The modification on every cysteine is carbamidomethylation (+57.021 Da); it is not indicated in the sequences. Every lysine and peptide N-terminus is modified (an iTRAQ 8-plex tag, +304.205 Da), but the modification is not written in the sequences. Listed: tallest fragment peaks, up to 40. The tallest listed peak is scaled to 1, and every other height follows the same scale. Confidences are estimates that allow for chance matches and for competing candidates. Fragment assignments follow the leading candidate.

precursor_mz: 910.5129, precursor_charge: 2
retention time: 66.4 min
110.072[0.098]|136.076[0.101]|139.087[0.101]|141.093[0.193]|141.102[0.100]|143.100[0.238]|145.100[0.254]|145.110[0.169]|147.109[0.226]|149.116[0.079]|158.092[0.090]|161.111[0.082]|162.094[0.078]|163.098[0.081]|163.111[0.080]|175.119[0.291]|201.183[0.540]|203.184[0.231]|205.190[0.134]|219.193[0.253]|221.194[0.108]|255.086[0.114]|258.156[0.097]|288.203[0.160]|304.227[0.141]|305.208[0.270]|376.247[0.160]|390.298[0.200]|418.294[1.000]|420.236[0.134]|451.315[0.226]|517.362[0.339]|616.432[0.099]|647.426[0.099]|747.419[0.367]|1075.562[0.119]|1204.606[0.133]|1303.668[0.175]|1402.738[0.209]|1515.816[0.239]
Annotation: {"158.092": "y1-NH3", "175.119": "y1", "390.298": "a1", "418.294": "b1", "517.362": "b2", "616.432": "b3", "747.419": "y6", "1075.562": "y9", "1204.606": "y10", "1303.668": "y11", "1402.738": "y12"}
Suggested sequence: LVVENVDVLTQMR
Reliability: 0.99
Not ruled out: none close
Mods: only the fixed ones | Molecular formula: C72[13C]7H138N21[15N]O24S | Mass error: -3.7 ppm | Matched intensity: 39% | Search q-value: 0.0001 | Protein: Nck-associated protein 1 (NCKAP1, Q9Y2A7) | Position in protein: 869-881 | Species: Homo sapiens | Neutral mass: 1819.011 Da

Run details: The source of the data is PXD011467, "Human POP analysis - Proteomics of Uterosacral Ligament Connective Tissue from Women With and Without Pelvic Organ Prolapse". Biological source: Homo sapiens. Recorded for this sample: material: uterosacral ligament connective tissue. Proteolytic enzyme: trypsin. The experiment used Q Exactive as its mass spectrometer.